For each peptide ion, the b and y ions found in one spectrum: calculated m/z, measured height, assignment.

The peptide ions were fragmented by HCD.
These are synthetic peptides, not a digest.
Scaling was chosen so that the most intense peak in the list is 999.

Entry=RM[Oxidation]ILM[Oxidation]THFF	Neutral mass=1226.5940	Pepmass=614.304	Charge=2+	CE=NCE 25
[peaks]
166.086 -- 68 <y1> / 313.155 -- 222 <y2> / 417.228 -- 56 <b3> / 450.214 -- 77 <y3> / 458.231 -- 957 <b7++> / 530.312 -- 47 <b4> / 531.765 -- 999 <b8++> / 551.261 -- 28 <y4> /
677.347 -- 73 <b5> / 698.297 -- 25 <y5> / 778.395 -- 131 <b6> / 915.454 -- 232 <b7>
//

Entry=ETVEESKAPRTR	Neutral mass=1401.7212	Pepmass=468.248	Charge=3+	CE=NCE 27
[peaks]
175.119 -- 14 <y1> / 231.098 -- 82 <b2> / 265.164 -- 10 <y4++> / 300.682 -- 49 <y5++> / 364.730 -- 29 <y6++> / 408.246 -- 254 <y7++> / 459.209 -- 12 <b4> / 472.767 -- 504 <y8++> /
537.289 -- 999 <y9++> / 586.823 -- 882 <y10++> / 637.347 -- 110 <y11++>
//

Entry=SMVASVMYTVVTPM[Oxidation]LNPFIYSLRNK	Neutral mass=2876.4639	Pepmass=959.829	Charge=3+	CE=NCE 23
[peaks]
147.113 -- 49 <y1> / 219.080 -- 310 <b2> / 318.148 -- 273 <b3> / 389.185 -- 200 <b4> / 476.217 -- 113 <b5> / 617.373 -- 116 <y5> / 804.932 -- 407 <y13++> / 855.456 -- 417 <y14++> /
904.990 -- 375 <y15++> / 954.524 -- 999 <y16++> / 1005.048 -- 395 <y17++> / 1086.580 -- 293 <y18++> / 1152.100 -- 388 <y19++> / 1201.634 -- 186 <y20++> / 1245.150 -- 158 <y21++> / 1251.684 -- 150 <y10> /
1280.669 -- 134 <y22++> / 1608.857 -- 138 <y13>
//

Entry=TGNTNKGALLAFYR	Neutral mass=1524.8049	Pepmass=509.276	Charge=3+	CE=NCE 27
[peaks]
159.076 -- 100 <b2> / 175.119 -- 33 <y1> / 243.129 -- 12 <y3++> / 273.119 -- 26 <b3> / 278.648 -- 37 <y4++> / 335.190 -- 66 <y5++> / 337.167 -- 4 <b7++> / 338.182 -- 106 <y2> /
372.685 -- 41 <b8++> / 374.167 -- 11 <b4> / 391.732 -- 14 <y6++> / 429.227 -- 52 <b9++> / 485.251 -- 419 <y3> / 485.769 -- 27 <b10++> / 488.210 -- 21 <b5> / 519.808 -- 29 <y9++> /
521.288 -- 9 <b11++> / 556.288 -- 999 <y4> / 576.830 -- 45 <y10++> / 616.305 -- 22 <b6> / 627.354 -- 98 <y11++> / 669.372 -- 480 <y5> / 673.326 -- 28 <b7> / 676.354 -- 38 <b13++> /
684.375 -- 225 <y12++> / 712.886 -- 205 <y13++> / 744.363 -- 303 <b8> / 782.456 -- 86 <y6> / 853.493 -- 23 <y7> / 857.448 -- 410 <b9> / 910.515 -- 90 <y8> / 970.532 -- 33 <b10> /
1038.609 -- 9 <y9> / 1041.569 -- 9 <b11> / 1152.652 -- 3 <y10>
//